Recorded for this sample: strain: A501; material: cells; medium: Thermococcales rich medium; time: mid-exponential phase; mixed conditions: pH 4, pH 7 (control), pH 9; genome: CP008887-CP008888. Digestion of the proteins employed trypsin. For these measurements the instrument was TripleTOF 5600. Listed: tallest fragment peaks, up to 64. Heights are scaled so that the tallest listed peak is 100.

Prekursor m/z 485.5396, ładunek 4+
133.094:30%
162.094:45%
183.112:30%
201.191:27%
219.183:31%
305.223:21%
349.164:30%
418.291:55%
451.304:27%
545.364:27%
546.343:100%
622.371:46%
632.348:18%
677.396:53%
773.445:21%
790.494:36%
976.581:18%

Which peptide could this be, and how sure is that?
(itraq8)-LQMIVSEVIGNK(itraq8)
P(correct): 0.99

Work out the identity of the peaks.
418.29 -> b1, 451.30 -> y1, 546.34 -> b2, 622.37 -> y3, 677.40 -> b3, 773.45 -> b4-NH3, 790.49 -> b4, 976.58 -> b6

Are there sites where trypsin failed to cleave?
No missed cleavages.

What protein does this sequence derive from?
ATPase (TEU_02040, A0A097QRV5), residues 44 to 55.

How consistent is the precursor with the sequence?
Calculated m/z: 485.5431; error: -7.2 ppm.

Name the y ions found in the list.
y1 and y3.